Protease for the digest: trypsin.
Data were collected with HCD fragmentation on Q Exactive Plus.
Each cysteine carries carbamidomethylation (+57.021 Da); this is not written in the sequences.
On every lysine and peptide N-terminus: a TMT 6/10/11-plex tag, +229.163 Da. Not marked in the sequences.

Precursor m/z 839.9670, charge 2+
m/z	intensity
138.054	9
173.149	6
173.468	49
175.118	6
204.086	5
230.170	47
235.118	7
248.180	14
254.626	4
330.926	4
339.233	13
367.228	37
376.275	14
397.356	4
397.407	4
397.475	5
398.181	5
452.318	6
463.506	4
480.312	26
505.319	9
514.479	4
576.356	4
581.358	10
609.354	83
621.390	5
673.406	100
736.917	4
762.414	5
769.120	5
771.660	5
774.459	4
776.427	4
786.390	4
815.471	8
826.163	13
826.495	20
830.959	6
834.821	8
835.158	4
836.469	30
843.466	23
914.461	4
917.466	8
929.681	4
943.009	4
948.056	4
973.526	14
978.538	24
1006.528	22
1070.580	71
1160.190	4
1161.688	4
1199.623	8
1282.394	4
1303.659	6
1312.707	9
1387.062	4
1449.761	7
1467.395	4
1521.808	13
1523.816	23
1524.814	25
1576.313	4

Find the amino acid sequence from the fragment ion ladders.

Since the precursor at m/z 839.9670 has charge 2+, its neutral mass is 1677.919 Da.

Here is the y series, read from the C-terminus and starting from water plus a proton (19.018):
y1 376.275: +357.257 = K(+229.16)
y2 505.319: +129.044 = E
y3 576.356: +71.037 = A
y4 673.406: +97.050 = P
y5 836.469: +163.063 = Y
y6 973.526: +137.057 = H
y7 1070.580: +97.054 = P
y8 1199.623: +129.043 = E
y9 1312.707: +113.084 = L/I
Step from the final y ion to the whole peptide (MH+): 366.22 = H with the terminal +229.16

With a proton (1.007) as the starting point, the b ladder from the N-terminus reads:
b1 367.228: +366.221 = H with the terminal +229.16
b2 480.312: +113.084 = L/I
b3 609.354: +129.042 = E
b5 843.466: +234.112 = a gap that fits A + Y, or F + S, or H + P (order open)
b6 1006.528: +163.062 = Y
b? 1303.659: +297.131 = a stretch of undetermined residues
The gap from the last b ion to the whole peptide (MH+, less water) is 357.26, which corresponds to K(+229.16)

With a calculated mass of 1677.924 Da, HLEPHYPAEK is the matched peptide. Caveat: nothing in these steps tells L from I.

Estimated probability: 99%
Peak identities:
673.406  y4
609.354  b3
1070.580  y7
230.170  whole tag
367.228  b1
836.469  y5
480.312  b2
978.538  a6
843.466  b5
1006.528  b6
376.275  y1
973.526  y6
339.233  a1
581.358  a3
1312.707  y9
505.319  y2
1199.623  y8
815.471  a5
235.118  int PH
1303.659  b9
452.318  a2
830.959  precursor-H2O^2
398.181  int PHY
576.356  y3